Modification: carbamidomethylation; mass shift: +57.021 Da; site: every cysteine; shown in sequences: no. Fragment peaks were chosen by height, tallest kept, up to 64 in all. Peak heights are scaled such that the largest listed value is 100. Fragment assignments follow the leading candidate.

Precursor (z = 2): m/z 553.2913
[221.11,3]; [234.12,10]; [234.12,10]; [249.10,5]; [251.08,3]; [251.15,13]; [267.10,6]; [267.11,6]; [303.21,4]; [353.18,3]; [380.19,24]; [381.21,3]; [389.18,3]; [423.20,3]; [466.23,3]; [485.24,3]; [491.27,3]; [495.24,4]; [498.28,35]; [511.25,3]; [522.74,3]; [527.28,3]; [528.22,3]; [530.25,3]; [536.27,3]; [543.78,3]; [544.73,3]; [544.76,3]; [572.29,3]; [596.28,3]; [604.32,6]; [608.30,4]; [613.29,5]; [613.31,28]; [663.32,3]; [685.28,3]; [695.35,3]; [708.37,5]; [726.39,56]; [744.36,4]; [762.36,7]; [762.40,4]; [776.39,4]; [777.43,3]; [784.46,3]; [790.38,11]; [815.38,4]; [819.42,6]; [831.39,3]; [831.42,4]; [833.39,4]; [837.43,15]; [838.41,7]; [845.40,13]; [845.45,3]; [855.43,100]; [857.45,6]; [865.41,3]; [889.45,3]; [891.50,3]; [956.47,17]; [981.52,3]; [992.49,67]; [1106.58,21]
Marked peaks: int(HE-18) = 249.10, b2 = 251.15, int(HE) = 267.11, b3 = 380.19, b8(2+) = 466.23, y4 = 498.28, y5-17 = 596.28, b5 = 608.30, y5 = 613.31, y6-18 = 708.37, y6 = 726.39, b7-18 = 776.39, y7-18 = 837.43, y7-17 = 838.41, y7 = 855.43, y8 = 992.49
Likeliest peptide: LHEIDSVHR
Assignment confidence: 0.99
Alternative assignments: none
Chemical formula: C47H76N16O15; Calculated monoisotopic mass: 1104.5676 Da; Bond coverage: 6 of 8; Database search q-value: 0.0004; Order not fixed by the main ion series: S6-H8

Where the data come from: The biological material was derived from Adineta vaga. Experimental condition: material: whole animal soluble protein extract. Proteins were subjected to digestion with trypsin. Acquisition was done on timsTOF Pro.